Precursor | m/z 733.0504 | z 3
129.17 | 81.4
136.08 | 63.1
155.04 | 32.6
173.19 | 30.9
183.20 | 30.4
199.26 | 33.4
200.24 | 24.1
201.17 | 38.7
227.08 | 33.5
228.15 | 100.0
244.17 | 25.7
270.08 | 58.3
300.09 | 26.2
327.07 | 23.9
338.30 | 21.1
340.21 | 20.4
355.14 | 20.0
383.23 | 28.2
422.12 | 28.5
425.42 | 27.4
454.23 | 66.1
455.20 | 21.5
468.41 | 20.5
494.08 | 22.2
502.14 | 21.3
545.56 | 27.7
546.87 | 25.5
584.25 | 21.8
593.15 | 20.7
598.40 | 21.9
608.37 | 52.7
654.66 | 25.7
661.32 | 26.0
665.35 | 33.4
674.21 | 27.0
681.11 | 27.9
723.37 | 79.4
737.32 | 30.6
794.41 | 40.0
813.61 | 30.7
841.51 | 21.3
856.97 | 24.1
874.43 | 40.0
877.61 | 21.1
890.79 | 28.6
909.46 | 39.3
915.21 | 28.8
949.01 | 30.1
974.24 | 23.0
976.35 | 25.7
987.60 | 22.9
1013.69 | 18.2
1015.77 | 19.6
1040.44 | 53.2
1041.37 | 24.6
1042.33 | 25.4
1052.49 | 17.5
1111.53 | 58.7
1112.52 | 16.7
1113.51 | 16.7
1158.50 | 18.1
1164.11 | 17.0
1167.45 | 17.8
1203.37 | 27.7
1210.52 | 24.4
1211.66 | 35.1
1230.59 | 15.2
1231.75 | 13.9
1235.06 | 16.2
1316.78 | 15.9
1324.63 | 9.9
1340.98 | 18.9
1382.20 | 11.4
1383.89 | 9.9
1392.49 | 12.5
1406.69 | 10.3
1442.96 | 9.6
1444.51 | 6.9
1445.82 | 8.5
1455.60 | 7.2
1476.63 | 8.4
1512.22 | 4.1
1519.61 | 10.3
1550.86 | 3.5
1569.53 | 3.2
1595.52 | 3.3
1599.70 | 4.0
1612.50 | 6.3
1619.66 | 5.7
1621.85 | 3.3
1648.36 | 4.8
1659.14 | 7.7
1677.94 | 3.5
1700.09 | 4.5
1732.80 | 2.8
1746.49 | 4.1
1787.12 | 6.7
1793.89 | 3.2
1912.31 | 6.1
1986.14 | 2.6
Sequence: LNVPATFMLVAMDEGPGPPIK 0.98
Modifications: none; Molecular formula: C100H161N23O28S2; Monoisotopic mass: 2196.1323 Da; Intensity explained: 32%; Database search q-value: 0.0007; Measured neutral mass: 2196.129 Da
Ions assigned: 129.17 = y1-H2O; 228.15 = b2; 327.07 = b3; 340.21 = y3-NH3; 454.23 = y4; 455.20 = y4 M+1; 608.37 = y6; 665.35 = y7; 794.41 = y8; 874.43 = b8; 909.46 = y9; 987.60 = b9; 1040.44 = y10; 1041.37 = y10 M+1; 1042.33 = y20++; 1111.53 = y11; 1112.52 = y11 M+1; 1210.52 = y12

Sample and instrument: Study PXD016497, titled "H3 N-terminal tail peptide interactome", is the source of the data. The origin of the sample is Xenopus laevis. The sample: material: egg extract; extract: biotinylated H3.3 N-terminal tail peptide pull-down, streptavidin beads. enzyme=trypsin. Acquisition details: instrument Orbitrap Fusion, fragmentation HCD. Fragments were measured at unit resolution, so match them within 0.5 m/z.